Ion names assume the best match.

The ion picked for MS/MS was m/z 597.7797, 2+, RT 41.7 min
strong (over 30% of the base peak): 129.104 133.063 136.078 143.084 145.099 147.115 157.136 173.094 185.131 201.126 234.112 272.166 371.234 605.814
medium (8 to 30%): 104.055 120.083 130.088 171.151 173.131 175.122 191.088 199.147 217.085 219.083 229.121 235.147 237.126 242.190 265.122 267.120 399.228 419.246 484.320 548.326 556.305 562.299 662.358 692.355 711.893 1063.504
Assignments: 120.083 is F immonium, 104.055 is M immonium, 419.246 is y3, 556.305 is y4, 175.122 is y1, 1063.504 is y9
Candidates, best first:
1) MGSDTFHFPR | probable, 90%
Molecular formula: C53H75N15O15S
Monoisotopic mass: 1193.5288 Da
Intensity explained: 10%
Backbone bonds with an ion: 4 of 9
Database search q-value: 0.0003
Source protein: tRNA N6-adenosine threonylcarbamoyltransferase (tsaD, A0A7Z8D0S6)
Precursor neutral mass: 1193.545 Da

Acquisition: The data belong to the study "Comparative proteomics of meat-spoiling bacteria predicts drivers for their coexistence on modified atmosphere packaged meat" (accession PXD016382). Conditions of this sample: material: bacterial cells; medium: meat simulation medium; time: exponential growth phase. The protease here was trypsin. The mass spectrometer used was Q Exactive HF-X, with HCD as the fragmentation method.